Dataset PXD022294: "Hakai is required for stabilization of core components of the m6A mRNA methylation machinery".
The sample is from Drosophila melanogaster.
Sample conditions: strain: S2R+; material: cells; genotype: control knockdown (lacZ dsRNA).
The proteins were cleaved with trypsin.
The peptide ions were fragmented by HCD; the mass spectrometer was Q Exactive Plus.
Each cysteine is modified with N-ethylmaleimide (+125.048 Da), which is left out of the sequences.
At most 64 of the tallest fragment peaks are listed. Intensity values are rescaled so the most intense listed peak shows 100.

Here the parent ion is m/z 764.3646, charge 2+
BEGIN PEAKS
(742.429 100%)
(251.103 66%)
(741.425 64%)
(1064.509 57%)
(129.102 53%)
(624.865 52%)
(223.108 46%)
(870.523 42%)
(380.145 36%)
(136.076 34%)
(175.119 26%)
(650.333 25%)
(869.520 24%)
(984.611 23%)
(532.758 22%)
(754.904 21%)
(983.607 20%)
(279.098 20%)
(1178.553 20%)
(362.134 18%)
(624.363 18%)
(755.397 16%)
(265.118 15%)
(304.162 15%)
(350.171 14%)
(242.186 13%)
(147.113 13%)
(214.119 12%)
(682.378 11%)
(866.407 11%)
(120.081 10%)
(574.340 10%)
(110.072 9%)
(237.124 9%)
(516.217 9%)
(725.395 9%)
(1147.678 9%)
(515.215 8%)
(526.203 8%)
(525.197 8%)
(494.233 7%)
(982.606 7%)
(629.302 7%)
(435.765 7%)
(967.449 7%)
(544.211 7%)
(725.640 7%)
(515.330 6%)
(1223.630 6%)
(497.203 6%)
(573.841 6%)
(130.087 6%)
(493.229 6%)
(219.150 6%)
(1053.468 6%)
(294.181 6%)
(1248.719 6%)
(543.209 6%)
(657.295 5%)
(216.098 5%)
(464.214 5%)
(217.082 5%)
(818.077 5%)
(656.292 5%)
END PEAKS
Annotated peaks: y1 = 147.11; y2 = 294.18; y5 = 650.33; y7 = 866.41; y8 = 967.45; y9 = 1064.51; y9(2+) = 532.76; y10 = 1178.55; b2 = 251.10; b3 = 350.17; b4 = 464.21; y1-H2O = 129.10; y1-NH3 = 130.09; a2 = 223.11; immonium F = 120.08; immonium Y = 136.08
First choice: SYVNPTSEPQMFK
Reliability: almost certain
Calculated monoisotopic mass: 1526.7075 Da
Matched intensity: 35%
Bond coverage: 8 of 12
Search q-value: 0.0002
Protein: Neurexin-4 (Nrx-IV, Q94887)
Location: 131-143
Taxon: Drosophila melanogaster
Observed mass: 1526.715 Da
Order not shown by the fragments: S1-Y2, S7-E8, P9-M11
Likely interfering peptide: YDTYLKPEQVLR, 2+, precursor 762.90. Ions: y1 = 175.12; b2 = 279.10; b3 = 380.15; y4 = 515.33; b4 = 543.21; b5 = 656.29; y6 = 741.43; y7 = 869.52; y8 = 982.61